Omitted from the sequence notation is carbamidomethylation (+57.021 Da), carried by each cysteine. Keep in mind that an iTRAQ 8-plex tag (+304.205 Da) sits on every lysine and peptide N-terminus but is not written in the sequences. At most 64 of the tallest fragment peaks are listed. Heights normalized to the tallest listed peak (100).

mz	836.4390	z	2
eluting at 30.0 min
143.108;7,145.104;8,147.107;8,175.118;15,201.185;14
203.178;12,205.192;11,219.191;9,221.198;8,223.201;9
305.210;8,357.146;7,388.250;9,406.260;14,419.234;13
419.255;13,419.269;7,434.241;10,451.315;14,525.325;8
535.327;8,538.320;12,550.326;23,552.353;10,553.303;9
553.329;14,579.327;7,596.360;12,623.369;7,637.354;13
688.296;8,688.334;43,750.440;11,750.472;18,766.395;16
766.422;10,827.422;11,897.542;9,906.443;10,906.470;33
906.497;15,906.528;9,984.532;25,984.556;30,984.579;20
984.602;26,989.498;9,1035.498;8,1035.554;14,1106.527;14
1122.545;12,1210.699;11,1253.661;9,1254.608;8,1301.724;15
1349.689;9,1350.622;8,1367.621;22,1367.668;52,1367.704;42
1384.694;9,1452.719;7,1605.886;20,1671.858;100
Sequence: NFAEPGSDVYLR [confident, 99%]
Chemical formula: C68[13C]7H114N19[15N]O23
Calculated monoisotopic mass: 1670.8571 Da
Error: +3.8 ppm
Bonds covered: 7 of 11
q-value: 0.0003
Measured neutral mass: 1670.863 Da
Order taken from the database: P5-D8, V9-Y10
Annotated peaks: y1+ = 175.118; y4+ = 550.326; y8+ = 906.470; y9+ = 1035.498; y10+ = 1106.527; b1+ = 419.255; b3+ = 637.354; b4+ = 766.395; b8+ = 1122.545; b10+ = 1384.694; y3-NH3+ = 434.241; b7-H2O+ = 989.498; b10-NH3+ = 1367.621; a2+ = 538.320; prec-H2O++ = 827.422; prec+ = 1671.858; intact tag = 305.210

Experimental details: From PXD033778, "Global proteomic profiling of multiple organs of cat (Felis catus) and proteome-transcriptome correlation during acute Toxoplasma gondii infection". The sample was obtained from Felis catus. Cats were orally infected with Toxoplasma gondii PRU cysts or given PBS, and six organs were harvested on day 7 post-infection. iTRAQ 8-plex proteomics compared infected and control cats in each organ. Experimental condition: time: 7 days post-infection. Digestion enzyme: trypsin. Instrument: TripleTOF 5600.